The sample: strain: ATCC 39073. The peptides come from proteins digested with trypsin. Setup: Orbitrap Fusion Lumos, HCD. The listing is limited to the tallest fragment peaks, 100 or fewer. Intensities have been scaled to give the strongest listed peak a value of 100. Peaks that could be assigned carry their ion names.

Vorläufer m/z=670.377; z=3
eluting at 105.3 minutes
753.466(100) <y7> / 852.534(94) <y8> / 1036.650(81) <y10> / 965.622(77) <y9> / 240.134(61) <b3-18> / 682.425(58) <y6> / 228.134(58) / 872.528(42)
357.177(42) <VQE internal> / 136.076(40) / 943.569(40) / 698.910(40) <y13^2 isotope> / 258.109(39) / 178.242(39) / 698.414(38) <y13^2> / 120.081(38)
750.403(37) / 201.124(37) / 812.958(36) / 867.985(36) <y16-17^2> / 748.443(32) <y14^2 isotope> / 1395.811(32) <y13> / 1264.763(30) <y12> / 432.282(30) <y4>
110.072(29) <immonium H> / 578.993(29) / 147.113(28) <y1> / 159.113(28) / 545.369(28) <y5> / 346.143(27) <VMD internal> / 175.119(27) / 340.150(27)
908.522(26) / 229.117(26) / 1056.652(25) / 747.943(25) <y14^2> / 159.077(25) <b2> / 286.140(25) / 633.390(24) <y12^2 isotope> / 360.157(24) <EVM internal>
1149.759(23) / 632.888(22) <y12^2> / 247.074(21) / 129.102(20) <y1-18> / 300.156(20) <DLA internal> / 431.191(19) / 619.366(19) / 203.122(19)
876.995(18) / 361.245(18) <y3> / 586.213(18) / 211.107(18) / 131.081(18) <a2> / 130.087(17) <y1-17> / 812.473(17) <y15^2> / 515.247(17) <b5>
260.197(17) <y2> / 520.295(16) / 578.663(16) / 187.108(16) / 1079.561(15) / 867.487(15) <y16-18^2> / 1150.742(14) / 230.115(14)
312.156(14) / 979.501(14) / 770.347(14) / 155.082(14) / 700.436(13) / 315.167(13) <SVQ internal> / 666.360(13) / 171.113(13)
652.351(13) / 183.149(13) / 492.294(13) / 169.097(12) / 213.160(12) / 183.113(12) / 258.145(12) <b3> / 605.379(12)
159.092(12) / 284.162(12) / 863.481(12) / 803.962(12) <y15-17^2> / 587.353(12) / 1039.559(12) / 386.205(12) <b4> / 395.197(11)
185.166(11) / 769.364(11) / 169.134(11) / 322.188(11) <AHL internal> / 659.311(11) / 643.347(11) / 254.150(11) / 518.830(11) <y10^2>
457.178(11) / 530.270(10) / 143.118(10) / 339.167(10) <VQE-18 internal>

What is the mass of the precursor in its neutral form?
Multiplying (m/z − 1.00728) by 3 gives a neutral mass of 2008.109 Da.

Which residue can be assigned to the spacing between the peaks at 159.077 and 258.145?
The step is 99.068; valine (V) has residue mass 99.068 and matches it.

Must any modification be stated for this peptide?
No, there is none to report.

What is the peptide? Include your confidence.
ASVQEVMDLALVAHLATLK, 0.99